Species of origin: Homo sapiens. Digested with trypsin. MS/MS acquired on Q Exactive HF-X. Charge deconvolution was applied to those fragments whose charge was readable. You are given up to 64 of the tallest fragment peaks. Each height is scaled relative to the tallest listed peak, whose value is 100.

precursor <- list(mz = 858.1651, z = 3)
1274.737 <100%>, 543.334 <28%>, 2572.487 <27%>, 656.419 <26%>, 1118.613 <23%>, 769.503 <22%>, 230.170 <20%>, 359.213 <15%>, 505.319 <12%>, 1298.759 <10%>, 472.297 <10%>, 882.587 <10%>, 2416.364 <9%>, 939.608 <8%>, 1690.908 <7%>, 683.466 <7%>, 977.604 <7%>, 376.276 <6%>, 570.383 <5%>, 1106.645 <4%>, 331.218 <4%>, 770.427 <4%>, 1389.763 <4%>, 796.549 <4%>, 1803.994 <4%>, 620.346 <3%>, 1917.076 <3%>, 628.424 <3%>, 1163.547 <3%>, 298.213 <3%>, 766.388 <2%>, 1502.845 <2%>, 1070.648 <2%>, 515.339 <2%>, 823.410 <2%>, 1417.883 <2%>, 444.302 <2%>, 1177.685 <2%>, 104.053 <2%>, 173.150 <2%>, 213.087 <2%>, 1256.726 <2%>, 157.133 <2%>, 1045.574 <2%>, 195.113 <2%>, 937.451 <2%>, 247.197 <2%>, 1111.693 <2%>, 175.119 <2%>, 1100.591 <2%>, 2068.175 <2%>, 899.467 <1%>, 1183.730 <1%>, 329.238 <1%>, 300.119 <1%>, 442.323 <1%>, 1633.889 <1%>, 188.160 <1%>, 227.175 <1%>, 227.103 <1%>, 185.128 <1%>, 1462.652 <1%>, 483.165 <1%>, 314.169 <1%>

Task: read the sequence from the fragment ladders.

The neutral mass calculated from the precursor m/z 858.1651 and charge 3+ is 2571.473 Da.

y series | from C-terminus | start H2O + H+ (19.018):
y1 376.276: +357.258 = K(+229.16)
y2 505.319: +129.043 = E
y3 620.346: +115.027 = D
y4 977.604: +357.258 = K(+229.16)
y5 1106.645: +129.041 = E
y6 1177.685: +71.040 = A
y7 1274.737: +97.052 = P
y8 1389.763: +115.026 = D
y9 1502.845: +113.082 = L/I
y10 1633.889: +131.044 = M
y11 1690.908: +57.019 = G
y12 1803.994: +113.086 = L/I
y13 1917.076: +113.082 = L/I
Going from the last y ion to the whole peptide (MH+): 655.40 = a stretch that the mass alone does not identify

Reading from the N-terminal end, the b series starts at a proton (1.007):
b1 359.213: +358.206 = E with the terminal +229.16
b2 472.297: +113.084 = L/I
b3 543.334: +71.037 = A
b4 656.419: +113.085 = L/I
b5 769.503: +113.084 = L/I
b6 882.587: +113.084 = L/I
b7 939.608: +57.021 = G
b8 1070.648: +131.040 = M
b9 1183.730: +113.082 = L/I
b10 1298.759: +115.029 = D
b ion 2068.175: +769.416 = a stretch that the mass alone does not identify
MH+ minus water minus the last b ion: 486.30 = possibly E + K(+229.16)

The spectrum is assigned to [TMT6plex]-ELAILLGMLDPAEK[TMT6plex]DEK[TMT6plex], calculated mass 2571.480 Da. The ladders do not distinguish L from I.

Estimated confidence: 99%
Annotated peaks:
1274.737 → y7+
543.334 → b3+
2572.487 → p+
656.419 → b4+
769.503 → b5+
230.170 → cleaved tag
359.213 → b1+
505.319 → y2+
1298.759 → b10+
472.297 → b2+
882.587 → b6+
939.608 → b7+
1690.908 → y11+
977.604 → y4+
376.276 → y1+
1106.645 → y5+
331.218 → a1+
770.427 → int PAEK[TMT6plex]D
1389.763 → y8+
1803.994 → y12+
620.346 → y3+
1917.076 → y13+
628.424 → a4+
298.213 → int LAI
1502.845 → y9+
1070.648 → b8+
515.339 → a3+
444.302 → a2+
1177.685 → y6+
104.053 → imm M
213.087 → int DP
1256.726 → y7-H2O+
157.133 → int LA-CO
2068.175 → b15+
899.467 → int PAEK[TMT6plex]DE
1183.730 → b9+
1633.889 → y10+
227.175 → int IL
185.128 → int LA